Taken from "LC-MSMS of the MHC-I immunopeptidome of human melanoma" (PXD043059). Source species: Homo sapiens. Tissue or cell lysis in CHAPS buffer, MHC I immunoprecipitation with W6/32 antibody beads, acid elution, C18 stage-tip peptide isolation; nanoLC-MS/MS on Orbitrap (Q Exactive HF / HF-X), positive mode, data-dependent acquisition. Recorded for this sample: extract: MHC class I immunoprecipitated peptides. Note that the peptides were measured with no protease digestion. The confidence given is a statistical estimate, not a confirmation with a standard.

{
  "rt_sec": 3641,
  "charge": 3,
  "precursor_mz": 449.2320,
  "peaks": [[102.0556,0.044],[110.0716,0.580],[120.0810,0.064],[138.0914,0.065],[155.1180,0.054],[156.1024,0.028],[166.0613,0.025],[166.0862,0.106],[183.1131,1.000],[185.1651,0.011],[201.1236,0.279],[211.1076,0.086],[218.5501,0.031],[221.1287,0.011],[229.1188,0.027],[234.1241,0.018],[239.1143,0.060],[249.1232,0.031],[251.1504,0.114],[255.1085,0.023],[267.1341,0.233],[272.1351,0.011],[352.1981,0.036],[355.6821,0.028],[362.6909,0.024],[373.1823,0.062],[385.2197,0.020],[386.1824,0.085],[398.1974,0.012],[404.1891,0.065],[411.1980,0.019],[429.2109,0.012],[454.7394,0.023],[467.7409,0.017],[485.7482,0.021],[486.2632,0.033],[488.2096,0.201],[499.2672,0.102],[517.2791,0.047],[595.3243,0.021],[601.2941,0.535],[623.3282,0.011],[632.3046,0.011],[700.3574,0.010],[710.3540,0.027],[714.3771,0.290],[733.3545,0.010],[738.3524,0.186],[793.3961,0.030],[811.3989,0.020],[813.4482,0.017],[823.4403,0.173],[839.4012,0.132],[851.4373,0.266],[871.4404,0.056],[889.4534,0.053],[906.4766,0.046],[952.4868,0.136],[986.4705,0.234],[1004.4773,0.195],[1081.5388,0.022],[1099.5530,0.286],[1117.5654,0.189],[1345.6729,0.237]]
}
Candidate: EVLDRTDIHTF (very strong, 99%)
Modifications: none; Molecular formula: C59H92N16O20; Error: +5.0 ppm; Intensity explained: 56%; Bond coverage: 9 of 10; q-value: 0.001; Species: Homo sapiens; Measured neutral mass: 1344.674 Da; Stretches of unproven order: E1-V2
Peak annotations: 166.09 = y1, 267.13 = y2, 404.19 = y3, 517.28 = y4, 632.30 = y5, 733.35 = y6, 889.45 = y7, 1004.48 = y8, 1117.57 = y9, 229.12 = b2, 714.38 = b6, 249.12 = y2-18, 386.18 = y3-18, 499.27 = y4-18, 871.44 = y7-18, 986.47 = y8-18, 1099.55 = y9-18, 211.11 = b2-18, 595.32 = b5-18, 811.40 = b7-18, 102.06 = a1, 201.12 = a2, 1345.67 = precursor, 239.11 = int(HT), 251.15 = int(IH), 272.14 = int(DR), 352.20 = int(IHT), 373.18 = int(DRT), 385.22 = int(LDR), 488.21 = int(DRTD), 110.07 = Imm-H, 120.08 = Imm-F